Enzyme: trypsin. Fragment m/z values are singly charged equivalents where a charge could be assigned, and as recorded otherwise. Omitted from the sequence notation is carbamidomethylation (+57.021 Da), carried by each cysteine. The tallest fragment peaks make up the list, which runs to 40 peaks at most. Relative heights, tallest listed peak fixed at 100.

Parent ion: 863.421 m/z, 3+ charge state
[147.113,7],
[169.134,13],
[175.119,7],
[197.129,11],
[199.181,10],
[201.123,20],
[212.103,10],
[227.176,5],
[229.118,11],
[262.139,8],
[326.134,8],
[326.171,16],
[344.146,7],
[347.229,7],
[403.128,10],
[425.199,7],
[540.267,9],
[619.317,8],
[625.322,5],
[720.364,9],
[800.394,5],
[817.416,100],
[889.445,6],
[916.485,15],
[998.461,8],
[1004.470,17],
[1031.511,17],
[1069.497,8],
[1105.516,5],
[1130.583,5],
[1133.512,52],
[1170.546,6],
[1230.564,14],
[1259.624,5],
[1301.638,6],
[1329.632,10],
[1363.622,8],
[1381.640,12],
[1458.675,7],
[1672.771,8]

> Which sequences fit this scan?
1) IIFREDDDEPVEVDVPTTTNQR - confident, 99%

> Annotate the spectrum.
175.119 y(1) +R; 619.317 y(5); 720.364 y(6) +T; 817.416 y(7) +P; 916.485 y(8) +V; 1031.511 y(9) +D; 1130.583 y(10) +V; 1259.624 y(11) +E; 227.176 b(2) +II; 889.445 b(7); 1004.470 b(8) +D; 1133.512 b(9) +E; 1230.564 b(10) +P; 1329.632 b(11) +V; 1458.675 b(12) +E; 1672.771 b(14) +VD; 800.394 y(7)-NH3; 199.181 a(2); 1105.516 a(9); 1301.638 a(11); 169.134 int. PV-CO; 197.129 int. PV; 201.123 int. VE-CO; 229.118 int. VE; 326.134 int. EVD-H2O; 326.171 int. EPV; 344.146 int. EVD; 540.267 int. PVEVD

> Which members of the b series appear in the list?
b2, b7, b8, b9, b10, b11, b12 and b14.

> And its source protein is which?
Uncharacterized protein LOC118272033 (LOC118272033, A0A9R0D8D6, Spodoptera frugiperda), residues 73 to 94; it is shared, with other genes numbering 1.